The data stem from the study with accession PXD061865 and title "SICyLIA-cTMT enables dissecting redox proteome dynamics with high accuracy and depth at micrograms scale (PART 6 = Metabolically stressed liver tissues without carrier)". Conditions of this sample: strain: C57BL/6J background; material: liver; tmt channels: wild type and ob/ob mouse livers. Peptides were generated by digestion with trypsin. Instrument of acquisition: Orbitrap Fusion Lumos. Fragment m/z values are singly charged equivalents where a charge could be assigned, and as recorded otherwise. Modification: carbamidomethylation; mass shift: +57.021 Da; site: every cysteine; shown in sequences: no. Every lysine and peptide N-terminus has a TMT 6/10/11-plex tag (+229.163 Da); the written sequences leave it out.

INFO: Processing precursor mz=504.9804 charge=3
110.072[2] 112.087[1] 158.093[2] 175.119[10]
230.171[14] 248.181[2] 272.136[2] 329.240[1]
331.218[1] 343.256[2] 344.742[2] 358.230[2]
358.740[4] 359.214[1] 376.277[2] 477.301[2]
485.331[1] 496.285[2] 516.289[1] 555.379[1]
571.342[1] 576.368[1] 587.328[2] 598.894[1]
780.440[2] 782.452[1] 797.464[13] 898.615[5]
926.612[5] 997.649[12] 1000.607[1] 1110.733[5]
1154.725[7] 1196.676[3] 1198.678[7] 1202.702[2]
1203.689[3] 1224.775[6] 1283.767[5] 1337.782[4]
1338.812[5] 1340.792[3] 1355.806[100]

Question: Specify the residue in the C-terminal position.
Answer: R = arginine.

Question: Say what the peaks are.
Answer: 112.09 (Imm-R-NH3), 158.09 (y1-NH3+), 175.12 (y1+), 230.17 (intact tag), 272.14 (y2-NH3+), 331.22 (a1+), 358.74 (b2++), 359.21 (b1+), 516.29 (y4+), 587.33 (y5+), 780.44 (y7-NH3+), 797.46 (y7+), 898.62 (a4+), 926.61 (b4+), 997.65 (b5+), 1110.73 (b6+), 1154.73 (y8+), 1224.78 (b7+), 1338.81 (b8+)

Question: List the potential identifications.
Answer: Q(deam)KPLALNNR
Chance of being right: 99%
Could also be: nothing close

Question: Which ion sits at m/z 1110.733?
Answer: The peak at m/z 1110.733 is assigned to b6+, which represents the first 6 residues (QKPLAL), charge 1+.

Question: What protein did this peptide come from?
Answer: Stimulated by retinoic acid gene 6 protein-like (Stra6l, Q9DBN1), residues 461 to 469.